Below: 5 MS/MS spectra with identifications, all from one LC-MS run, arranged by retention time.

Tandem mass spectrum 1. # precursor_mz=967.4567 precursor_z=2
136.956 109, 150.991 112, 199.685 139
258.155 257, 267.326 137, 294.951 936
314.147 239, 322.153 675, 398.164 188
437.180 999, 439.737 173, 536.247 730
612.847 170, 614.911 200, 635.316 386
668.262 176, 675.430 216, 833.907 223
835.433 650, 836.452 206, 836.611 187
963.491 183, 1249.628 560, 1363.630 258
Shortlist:
#1 AGGQEQNGTQQSIVVDM[+15.9949]R [90%]
Molecular formula: C76H128N26O31S
Annotation: y2 at 322.153, y3 at 437.180, y4 at 536.247, y5 at 635.316, y7 at 835.433, y8 at 963.491, y11 at 1249.628, b4 at 314.147, y2-CH4SO at 258.155, b7-NH3 at 668.262

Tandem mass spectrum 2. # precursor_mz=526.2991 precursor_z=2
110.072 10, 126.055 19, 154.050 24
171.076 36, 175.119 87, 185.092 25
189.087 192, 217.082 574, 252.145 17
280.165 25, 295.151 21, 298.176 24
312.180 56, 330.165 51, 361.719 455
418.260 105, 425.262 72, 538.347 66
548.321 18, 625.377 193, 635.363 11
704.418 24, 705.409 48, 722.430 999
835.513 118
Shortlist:
#1 SELPSLIHR [99%]
Molecular formula: C46H78N14O14
Annotation: y1 at 175.119, y2 at 312.180, y3 at 425.262, y4 at 538.347, y5 at 625.377, y6 at 722.430, y6^2 at 361.719, y7 at 835.513, y7^2 at 418.260, b2 at 217.082, b3 at 330.165, y2-NH3 at 295.151, y6-H2O at 704.418, y6-NH3 at 705.409, a2 at 189.087, internal PS at 185.092, internal LPS-H2O at 280.165, internal LPS at 298.176, internal PSLIH at 548.321, immonium H at 110.072

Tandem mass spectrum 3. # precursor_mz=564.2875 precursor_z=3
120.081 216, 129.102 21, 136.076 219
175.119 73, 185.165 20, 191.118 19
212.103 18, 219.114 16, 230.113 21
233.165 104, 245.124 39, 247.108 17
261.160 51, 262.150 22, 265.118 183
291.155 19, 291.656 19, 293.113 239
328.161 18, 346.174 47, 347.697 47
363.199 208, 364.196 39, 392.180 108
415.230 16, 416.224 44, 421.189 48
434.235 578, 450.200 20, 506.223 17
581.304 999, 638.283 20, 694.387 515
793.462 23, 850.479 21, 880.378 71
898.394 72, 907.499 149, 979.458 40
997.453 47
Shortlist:
#1 YEVYTQGGVIFATSR [99%]
Molecular formula: C77H115N19O24
Annotation: y1 at 175.119, y2 at 262.150, y3 at 363.199, y4 at 434.235, y5 at 581.304, y5^2 at 291.155, y6 at 694.387, y6^2 at 347.697, y7 at 793.462, y8 at 850.479, y9 at 907.499, b2 at 293.113, b3 at 392.180, b8 at 898.394, b9 at 997.453, y2-NH3 at 245.124, y3-NH3 at 346.174, y4-H2O at 416.224, b5-H2O at 638.283, b8-H2O at 880.378, b9-H2O at 979.458, a2 at 265.118, internal FA-CO at 191.118, internal TQ-H2O at 212.103, internal FA at 219.114, internal TQ at 230.113, internal IF-CO at 233.165, internal IF at 261.160, internal YTQG at 450.200, immonium F at 120.081, immonium Y at 136.076

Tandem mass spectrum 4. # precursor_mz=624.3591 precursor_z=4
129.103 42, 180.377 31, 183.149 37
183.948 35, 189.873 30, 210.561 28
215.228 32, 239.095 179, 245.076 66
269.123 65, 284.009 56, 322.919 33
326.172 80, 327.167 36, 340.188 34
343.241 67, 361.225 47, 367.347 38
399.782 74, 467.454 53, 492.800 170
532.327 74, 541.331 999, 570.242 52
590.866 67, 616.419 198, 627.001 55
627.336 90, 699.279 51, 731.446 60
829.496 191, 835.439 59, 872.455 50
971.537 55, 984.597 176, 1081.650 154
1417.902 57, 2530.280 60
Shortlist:
#1 KKFVIPLDEDEVPPGVAKPLFR [90%]
Molecular formula: C118H188N28O31
Annotation: y4 at 532.327, y6 at 731.446, y9 at 984.597, y9^2 at 492.800, y10 at 1081.650, y10^2 at 541.331, y10^3 at 361.225, y11^2 at 590.866, y17^3 at 627.001, b2^2 at 129.103, b5 at 616.419, internal DE at 245.076, internal PLD at 326.172, internal PLDED at 570.242, y17^3 iso1 at 627.336

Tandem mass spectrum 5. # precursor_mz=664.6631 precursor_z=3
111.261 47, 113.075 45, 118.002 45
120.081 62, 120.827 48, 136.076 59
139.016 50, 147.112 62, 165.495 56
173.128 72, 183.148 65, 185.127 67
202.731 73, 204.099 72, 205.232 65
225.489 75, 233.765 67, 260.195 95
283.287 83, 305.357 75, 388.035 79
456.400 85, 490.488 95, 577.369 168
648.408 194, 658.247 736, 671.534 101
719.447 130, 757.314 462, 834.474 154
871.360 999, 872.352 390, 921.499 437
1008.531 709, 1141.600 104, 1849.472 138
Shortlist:
#1 HEEFDVNLSSDAAFGILK [99%]
Molecular formula: C89H134N22O30
Annotation: y1 at 147.112, y2 at 260.195, y5 at 577.369, y6 at 648.408, y7 at 719.447, y8 at 834.474, y9 at 921.499, y10 at 1008.531, b5 at 658.247, b6 at 757.314, b7 at 871.360, immonium F at 120.081

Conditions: This one is from Homo sapiens. The digest was prepared with trypsin. Fragmentation: HCD.